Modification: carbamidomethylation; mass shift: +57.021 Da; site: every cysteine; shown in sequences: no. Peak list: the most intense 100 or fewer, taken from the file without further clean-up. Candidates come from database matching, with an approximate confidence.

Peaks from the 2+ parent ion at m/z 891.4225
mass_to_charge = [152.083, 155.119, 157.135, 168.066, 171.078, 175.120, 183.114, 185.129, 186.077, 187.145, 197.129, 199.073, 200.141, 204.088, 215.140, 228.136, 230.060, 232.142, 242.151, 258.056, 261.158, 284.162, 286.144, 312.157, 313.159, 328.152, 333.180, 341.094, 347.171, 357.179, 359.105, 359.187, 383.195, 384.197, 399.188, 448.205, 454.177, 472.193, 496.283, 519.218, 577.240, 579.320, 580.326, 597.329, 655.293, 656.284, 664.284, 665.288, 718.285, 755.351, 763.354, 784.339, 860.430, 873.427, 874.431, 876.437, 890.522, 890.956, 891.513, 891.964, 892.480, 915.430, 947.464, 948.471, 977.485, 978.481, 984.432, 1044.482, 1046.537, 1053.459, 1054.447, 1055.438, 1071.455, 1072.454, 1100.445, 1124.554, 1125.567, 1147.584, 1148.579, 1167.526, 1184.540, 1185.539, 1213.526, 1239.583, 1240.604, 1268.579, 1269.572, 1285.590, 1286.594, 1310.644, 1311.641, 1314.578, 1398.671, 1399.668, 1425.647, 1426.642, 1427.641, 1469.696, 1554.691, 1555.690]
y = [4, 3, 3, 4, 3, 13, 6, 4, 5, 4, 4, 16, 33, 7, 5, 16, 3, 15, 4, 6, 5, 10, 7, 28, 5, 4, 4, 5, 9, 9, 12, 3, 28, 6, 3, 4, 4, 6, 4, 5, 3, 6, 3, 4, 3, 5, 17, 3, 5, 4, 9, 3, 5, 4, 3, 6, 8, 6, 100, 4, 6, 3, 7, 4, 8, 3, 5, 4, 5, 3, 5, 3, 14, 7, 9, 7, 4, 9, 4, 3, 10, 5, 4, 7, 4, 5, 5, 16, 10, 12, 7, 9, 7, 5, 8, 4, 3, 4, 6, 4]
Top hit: NLEDADFTLVSEDGEK
Conf.: fairly high, 90%
Lower-ranked matches: nothing close
PTMs: none
Mass error: +16.9 ppm
Explained intensity: 20%
Protein: BTB domain-containing protein (101745828, A0A8R1WIX2)
Location: 198-213
Species: Bombyx mori
Precursor neutral mass: 1780.830 Da
Stretches of unproven order: N1-L2, D4-A5, S11-E12, G14-K16
Matched peaks:
a2 200.141
b2 228.136
y3 333.180
b3 357.179
y4 448.205
y6 664.284
y6 13C 665.288
y7 763.354
y8 876.437
y9 977.485
y9 13C 978.481
y10 1124.554
y10 13C 1125.567
y11 1239.583
y13 1425.647
y13 13C 1426.642
y13 13C2 1427.641
y14 1554.691
y14 13C 1555.690

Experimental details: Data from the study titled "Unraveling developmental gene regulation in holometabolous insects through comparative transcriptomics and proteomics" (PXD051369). Sample organism: Bombyx mori. Peptides were produced with trypsin as the protease. Acquisition details: instrument Orbitrap Exploris 480, fragmentation HCD.